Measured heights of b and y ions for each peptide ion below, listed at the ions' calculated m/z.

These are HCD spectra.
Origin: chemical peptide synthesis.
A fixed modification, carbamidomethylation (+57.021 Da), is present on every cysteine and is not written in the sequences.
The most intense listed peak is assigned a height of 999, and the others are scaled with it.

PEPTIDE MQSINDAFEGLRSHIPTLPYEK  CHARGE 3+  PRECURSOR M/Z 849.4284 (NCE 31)
147.113	170	y1
260.106	713	b2
276.155	135	y2
347.138	327	b3
424.232	69	y7++
536.271	889	y4
793.873	67	b14++
847.456	779	y7
850.415	999	b15++
893.978	104	y15++
929.497	295	y16++
1044.031	316	y18++
1100.573	215	y19++
1136.065	76	b20++
1144.089	587	y20++
1200.586	70	b21++

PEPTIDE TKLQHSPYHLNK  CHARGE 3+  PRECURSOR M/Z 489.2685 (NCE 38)
131.081	21	y2++
147.113	648	y1
230.150	489	b2
256.153	80	y4++
261.156	952	y2
304.679	194	b5++
343.234	206	b3
348.195	55	b6++
374.240	498	y3
386.211	285	y6++
429.727	100	y7++
471.293	83	b4
498.257	275	y8++
511.299	636	y4
546.783	152	b9++
608.352	201	b5
618.828	122	y10++
674.362	361	y5
682.875	41	y11++
695.383	126	b6
771.415	999	y6
858.447	574	y7
955.500	122	b8
995.506	306	y8

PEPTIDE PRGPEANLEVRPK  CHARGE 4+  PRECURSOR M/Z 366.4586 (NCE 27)
127.584	62	b2++
147.113	83	y1
156.095	128	b3++
200.637	11	y3++
204.621	33	b4++
244.166	206	y2
247.825	10	y6+++
250.171	770	y4++
254.161	253	b2
269.143	822	b5++
285.840	9	y7+++
304.661	343	b6++
309.519	24	y8+++
311.183	366	b3
314.692	72	y5++
361.683	922	b7++
371.235	544	y6++
384.884	56	y10+++
400.267	352	y3
403.891	30	y11+++
407.223	25	b11+++
408.235	27	b4
418.225	156	b8++
428.256	316	y7++
439.574	15	b12+++
455.925	61	y12+++
463.775	414	y8++
482.746	52	b9++
499.335	999	y4
528.296	104	y9++
537.278	373	b5
576.822	17	y10++
605.333	16	y11++
608.315	232	b6
628.378	538	y5
683.383	17	y12++
722.358	311	b7
741.462	120	y6
835.442	29	b8
855.505	25	y7
964.485	8	b9

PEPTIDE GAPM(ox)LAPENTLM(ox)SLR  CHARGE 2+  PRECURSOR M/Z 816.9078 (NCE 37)
129.066	7	b2
175.119	133	y1
226.119	109	b3
288.203	42	y2
373.154	114	b4
375.235	65	y3
486.238	103	b5
522.270	28	y4
538.774	80	y9++
557.275	64	b6
635.354	26	y5
736.402	32	y6
752.879	15	y13++
850.445	67	y7
979.488	40	y8
1076.541	999	y9
1147.578	276	y10
1260.662	139	y11
1407.697	13	y12

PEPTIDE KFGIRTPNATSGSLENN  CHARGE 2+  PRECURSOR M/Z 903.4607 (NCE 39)
133.061	999	y1
247.104	849	y2
276.171	136	b2
493.283	258	b9++
543.806	289	b10++
587.322	225	b11++
602.377	447	b5
615.833	144	b12++
659.349	428	b13++
703.425	210	b6
914.521	386	b8
985.558	374	b9
1086.605	136	b10
1230.659	231	b12
1317.691	155	b13

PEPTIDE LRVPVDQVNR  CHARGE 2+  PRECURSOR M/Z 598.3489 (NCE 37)
175.119	389	y1
270.192	452	b2
289.162	57	y2
340.708	65	b6++
369.261	137	b3
388.230	43	y3
404.737	43	b7++
414.222	200	y7++
454.272	10	b8++
463.756	31	y8++
466.314	8	b4
511.293	26	b9++
516.289	897	y4
541.807	80	y9++
565.382	131	b5
631.316	176	y5
680.409	999	b6
730.384	110	y6
808.468	278	b7
827.437	992	y7
907.536	90	b8
926.505	446	y8
1021.579	115	b9

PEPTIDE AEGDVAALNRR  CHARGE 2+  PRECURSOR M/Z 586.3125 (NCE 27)
175.119	112	y1
201.087	71	b2
350.714	41	y6++
373.135	42	b4
400.248	999	y7++
472.204	22	b5
486.273	711	y9++
543.241	28	b6
550.794	25	y10++
700.421	66	y6
971.538	25	y9
997.506	80	b10

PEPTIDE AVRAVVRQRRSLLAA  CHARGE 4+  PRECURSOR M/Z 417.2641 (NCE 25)
161.092	146	y2
171.113	17	b2
376.748	29	b7++
398.251	46	b4
398.255	46	b10+++
427.265	25	b11+++
447.281	29	y12+++
457.780	31	y8++
464.960	90	b12+++
497.319	569	b5
499.315	27	y13+++
502.655	508	b13+++
526.334	999	b14+++
532.337	139	y14+++